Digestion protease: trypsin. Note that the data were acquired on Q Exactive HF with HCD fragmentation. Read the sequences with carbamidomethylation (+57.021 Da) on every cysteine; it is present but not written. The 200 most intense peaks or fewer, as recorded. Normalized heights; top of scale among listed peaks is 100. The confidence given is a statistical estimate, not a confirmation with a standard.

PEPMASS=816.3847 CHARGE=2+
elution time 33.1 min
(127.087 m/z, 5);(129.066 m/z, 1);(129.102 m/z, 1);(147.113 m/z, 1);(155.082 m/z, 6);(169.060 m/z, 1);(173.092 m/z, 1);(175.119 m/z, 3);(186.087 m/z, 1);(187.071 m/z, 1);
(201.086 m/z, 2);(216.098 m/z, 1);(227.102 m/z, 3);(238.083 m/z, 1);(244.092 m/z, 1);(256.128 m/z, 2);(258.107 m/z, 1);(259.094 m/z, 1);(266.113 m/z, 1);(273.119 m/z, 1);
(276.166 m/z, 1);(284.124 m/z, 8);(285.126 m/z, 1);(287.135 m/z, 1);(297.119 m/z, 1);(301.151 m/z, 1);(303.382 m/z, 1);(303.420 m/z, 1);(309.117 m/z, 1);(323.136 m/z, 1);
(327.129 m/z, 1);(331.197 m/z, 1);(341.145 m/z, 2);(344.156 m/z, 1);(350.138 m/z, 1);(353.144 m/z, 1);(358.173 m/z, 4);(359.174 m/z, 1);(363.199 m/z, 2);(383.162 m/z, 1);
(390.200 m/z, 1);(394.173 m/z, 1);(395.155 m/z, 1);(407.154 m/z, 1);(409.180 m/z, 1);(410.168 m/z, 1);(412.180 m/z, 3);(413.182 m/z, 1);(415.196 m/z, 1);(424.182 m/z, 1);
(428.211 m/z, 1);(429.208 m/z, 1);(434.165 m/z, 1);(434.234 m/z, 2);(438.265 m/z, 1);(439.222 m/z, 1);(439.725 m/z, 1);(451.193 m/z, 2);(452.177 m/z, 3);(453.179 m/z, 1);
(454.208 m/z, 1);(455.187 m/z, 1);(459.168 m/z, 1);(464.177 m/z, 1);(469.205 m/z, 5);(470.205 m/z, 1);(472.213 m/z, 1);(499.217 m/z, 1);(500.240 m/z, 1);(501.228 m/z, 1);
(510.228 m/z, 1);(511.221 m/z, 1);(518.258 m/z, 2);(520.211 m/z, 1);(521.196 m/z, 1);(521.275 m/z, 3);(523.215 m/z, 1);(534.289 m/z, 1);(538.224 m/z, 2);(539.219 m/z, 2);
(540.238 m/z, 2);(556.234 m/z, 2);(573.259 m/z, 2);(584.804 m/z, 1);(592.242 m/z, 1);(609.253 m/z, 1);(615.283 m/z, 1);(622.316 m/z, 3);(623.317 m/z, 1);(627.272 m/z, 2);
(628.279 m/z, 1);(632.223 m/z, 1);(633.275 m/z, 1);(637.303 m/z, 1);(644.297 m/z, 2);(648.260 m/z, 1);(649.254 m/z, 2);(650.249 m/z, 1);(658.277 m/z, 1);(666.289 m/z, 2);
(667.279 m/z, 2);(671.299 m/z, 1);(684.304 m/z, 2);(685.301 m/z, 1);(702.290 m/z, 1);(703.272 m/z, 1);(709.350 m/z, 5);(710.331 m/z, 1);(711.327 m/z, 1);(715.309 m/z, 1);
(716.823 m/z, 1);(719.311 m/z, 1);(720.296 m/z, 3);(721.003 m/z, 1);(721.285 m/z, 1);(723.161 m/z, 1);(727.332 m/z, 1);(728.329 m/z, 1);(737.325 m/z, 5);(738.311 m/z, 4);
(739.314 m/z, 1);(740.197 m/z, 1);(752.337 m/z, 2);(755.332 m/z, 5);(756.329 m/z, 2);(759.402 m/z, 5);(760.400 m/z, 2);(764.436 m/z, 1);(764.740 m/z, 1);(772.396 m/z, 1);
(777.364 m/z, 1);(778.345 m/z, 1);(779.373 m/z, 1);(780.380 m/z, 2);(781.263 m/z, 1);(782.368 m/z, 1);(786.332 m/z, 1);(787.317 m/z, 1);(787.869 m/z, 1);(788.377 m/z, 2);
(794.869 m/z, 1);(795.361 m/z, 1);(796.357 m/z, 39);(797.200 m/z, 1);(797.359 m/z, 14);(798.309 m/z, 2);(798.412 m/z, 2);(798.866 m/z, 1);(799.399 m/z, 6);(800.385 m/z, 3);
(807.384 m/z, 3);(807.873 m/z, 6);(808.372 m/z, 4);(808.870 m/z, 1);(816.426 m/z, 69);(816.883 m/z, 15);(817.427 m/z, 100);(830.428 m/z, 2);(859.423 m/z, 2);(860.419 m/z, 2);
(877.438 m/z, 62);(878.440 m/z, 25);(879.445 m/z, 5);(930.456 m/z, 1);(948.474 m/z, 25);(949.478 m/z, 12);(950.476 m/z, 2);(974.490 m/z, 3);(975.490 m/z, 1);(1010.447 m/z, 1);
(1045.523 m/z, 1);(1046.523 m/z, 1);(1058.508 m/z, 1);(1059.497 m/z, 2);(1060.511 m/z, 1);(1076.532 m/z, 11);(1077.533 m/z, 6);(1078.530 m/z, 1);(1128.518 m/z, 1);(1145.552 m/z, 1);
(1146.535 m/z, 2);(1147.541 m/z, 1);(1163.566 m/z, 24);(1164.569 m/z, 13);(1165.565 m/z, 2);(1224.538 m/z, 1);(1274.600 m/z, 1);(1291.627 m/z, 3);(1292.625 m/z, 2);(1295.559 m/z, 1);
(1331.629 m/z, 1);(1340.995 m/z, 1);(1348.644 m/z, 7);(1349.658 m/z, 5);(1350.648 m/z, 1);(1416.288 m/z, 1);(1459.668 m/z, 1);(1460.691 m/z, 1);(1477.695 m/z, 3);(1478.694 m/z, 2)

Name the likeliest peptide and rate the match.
{"GPEGQSQAPASTSASTR": "99%"}

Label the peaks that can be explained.
y9+ = 877.438; y10+ = 948.474; y9+ iso1 = 878.440; y12+ = 1163.566; y12+ iso1 = 1164.569; y10+ iso1 = 949.478; y11+ = 1076.532; b3+ = 284.124; y14+ = 1348.644; precursor-NH3++ = 807.873; b2+ = 155.082; y11+ iso1 = 1077.533; b5+ = 469.205; b8+ = 755.332; b8-H2O+ = 737.325; y7+ = 709.350; a2+ = 127.087; y14+ iso1 = 1349.658; y9+ iso2 = 879.445; precursor-NH3++ iso1 = 808.372; b8-NH3+ = 738.311; y1+ = 175.119; b5-NH3+ = 452.177; precursor-H2O++ = 807.384; int(PEGQ) = 412.180; y15+ = 1477.695; y13+ = 1291.627; int(PE) = 227.102; y6+ = 622.316; y8+ = 780.380; y3+ = 363.199; b7-H2O+ = 666.289; y12+ iso2 = 1165.565; b6+ = 556.234; b8+ iso1 = 756.329; y10+ iso2 = 950.476; b6-H2O+ = 538.224; y15+ iso1 = 1478.694; y11-NH3+ = 1059.497; b4+ = 341.145; y9-H2O+ = 859.423; y9-H2O+ iso1 = 860.419; y4+ = 434.234; y16++ iso1 = 788.377; b5-H2O+ = 451.193; int(PEGQSQ) = 627.272; a3+ = 256.128; y13+ iso1 = 1292.625; y12-NH3+ = 1146.535; y12-H2O+ = 1145.552; b8-NH3+ iso1 = 739.314; y16++ = 787.869; b3-H2O+ = 266.113; int(EG) = 187.071; y11+ iso2 = 1078.530; b5+ iso1 = 470.205; y13-NH3+ = 1274.600; y14-NH3+ = 1331.629; y2+ = 276.166; int(GQ) = 186.087; a8+ = 727.332; y12-NH3+ iso1 = 1147.541; b4-H2O+ = 323.136; b3+ iso1 = 285.126; int(QS) = 216.098; int(SQA) = 287.135; int(QSQ) = 344.156; b5-NH3+ iso1 = 453.179; y13-H2O++ = 637.303; a8+ iso1 = 728.329; precursor-NH3++ iso2 = 808.870; int(EG-H2O) = 169.060; y15-H2O+ = 1459.668; int(PEGQSQ) iso1 = 628.279; int(GQS) = 273.119; y6+ iso1 = 623.317; int(PEGQ) iso1 = 413.182; b11+ = 1010.447; y9++ = 439.222; y10-H2O+ = 930.456; int(PEGQS) = 499.217; int(QSQA) = 415.196

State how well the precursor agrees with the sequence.
Referenced to the computed m/z of 816.3846, the error is +0.1 ppm.

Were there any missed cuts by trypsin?
No.

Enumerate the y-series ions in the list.
y1, y2, y3, y4, y6, y7, y8, y9, y10, y11, y12, y13, y14, y15 and y16.